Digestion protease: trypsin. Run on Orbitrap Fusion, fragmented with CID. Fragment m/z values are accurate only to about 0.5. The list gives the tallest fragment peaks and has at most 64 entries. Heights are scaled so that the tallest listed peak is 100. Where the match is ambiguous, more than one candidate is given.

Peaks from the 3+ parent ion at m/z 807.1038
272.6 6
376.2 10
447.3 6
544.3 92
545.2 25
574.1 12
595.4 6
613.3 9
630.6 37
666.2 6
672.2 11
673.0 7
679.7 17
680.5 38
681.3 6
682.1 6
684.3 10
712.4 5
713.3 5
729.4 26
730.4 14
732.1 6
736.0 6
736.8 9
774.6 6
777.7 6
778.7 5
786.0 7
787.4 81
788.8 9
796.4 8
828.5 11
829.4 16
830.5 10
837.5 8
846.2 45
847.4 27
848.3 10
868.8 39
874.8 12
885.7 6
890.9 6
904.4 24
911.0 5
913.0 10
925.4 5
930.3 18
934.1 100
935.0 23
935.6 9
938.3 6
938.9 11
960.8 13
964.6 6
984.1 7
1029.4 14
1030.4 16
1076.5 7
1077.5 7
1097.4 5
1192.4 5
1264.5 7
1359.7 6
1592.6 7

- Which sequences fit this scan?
  TTPSIIAYTQDGETLVGQPAK[TMT6plex]
P(correct): 0.99

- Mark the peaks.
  {"272.6": "y3++", "376.2": "y1", "447.3": "y2", "544.3": "y3", "545.2": "y3 iso1", "595.4": "b6-H2O", "613.3": "b6", "672.2": "y11++ or y4", "680.5": "b13-H2O++", "684.3": "b7", "712.4": "y5-NH3", "729.4": "y5", "730.4": "y5 iso1", "736.8": "y12++", "787.4": "y13++ or b15-H2O++", "796.4": "b15++", "828.5": "y6", "829.4": "b8-H2O", "830.5": "b8-H2O iso1", "846.2": "b16++", "868.8": "y14++", "874.8": "b17++", "904.4": "y15++", "938.9": "b18++", "960.8": "y16++", "1076.5": "b10", "1359.7": "b13-H2O"}

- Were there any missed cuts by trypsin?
  None present.